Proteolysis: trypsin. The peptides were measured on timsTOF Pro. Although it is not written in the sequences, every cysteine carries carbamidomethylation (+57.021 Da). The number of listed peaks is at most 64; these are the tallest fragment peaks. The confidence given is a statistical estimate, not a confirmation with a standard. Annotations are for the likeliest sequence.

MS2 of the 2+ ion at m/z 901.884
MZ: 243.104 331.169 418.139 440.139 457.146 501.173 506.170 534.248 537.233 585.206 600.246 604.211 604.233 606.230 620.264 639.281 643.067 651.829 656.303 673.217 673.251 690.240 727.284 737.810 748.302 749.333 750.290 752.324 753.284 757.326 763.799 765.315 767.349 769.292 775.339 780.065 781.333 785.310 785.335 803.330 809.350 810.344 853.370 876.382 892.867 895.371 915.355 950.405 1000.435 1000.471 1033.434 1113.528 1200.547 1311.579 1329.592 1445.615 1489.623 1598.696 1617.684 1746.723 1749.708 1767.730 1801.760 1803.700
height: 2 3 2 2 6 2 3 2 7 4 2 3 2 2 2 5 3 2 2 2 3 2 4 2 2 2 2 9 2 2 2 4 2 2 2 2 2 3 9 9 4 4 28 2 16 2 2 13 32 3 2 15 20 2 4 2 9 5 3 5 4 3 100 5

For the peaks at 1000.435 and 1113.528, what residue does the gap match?
Gap: 113.093 | Match: leucine or isoleucine (L/I) | Residue mass: 113.084

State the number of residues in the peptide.
16 residues.

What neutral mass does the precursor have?
Multiplying (m/z − 1.00728) by 2 gives a neutral mass of 1801.753 Da.

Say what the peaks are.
[(537.233, "y4"), (752.324, "y6 +NT"), (853.370, "y7 +T"), (1000.435, "y8 +F"), (1113.528, "y9 +L"), (1200.547, "y10 +S"), (1329.592, "y11 +E"), (1489.623, "y12 +C"), (1617.684, "y14 +GA"), (809.350, "y14++"), (243.104, "b3 +GQG"), (690.240, "b7"), (803.330, "b8 +L"), (950.405, "b9 +F"), (620.264, "y5-H2O"), (1311.579, "y11-H2O"), (656.303, "y11-H2O++"), (457.146, "b5-NH3"), (585.206, "b6-H2O"), (673.217, "b7-NH3"), (785.335, "b8-H2O"), (1033.434, "b10-H2O"), (775.339, "a8"), (892.867, "precursor-H2O++"), (418.139, "int GACE")]

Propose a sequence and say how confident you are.
GQGACESLFTNTCETK
Probability correct: 99%
Next best: none

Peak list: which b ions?
b3, b7, b8 and b9.

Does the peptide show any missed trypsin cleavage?
Zero missed sites.

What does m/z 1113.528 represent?
The peak at m/z 1113.528 comes from y9, that is, the last 9 residues (LFTNTCETK), charge 1+.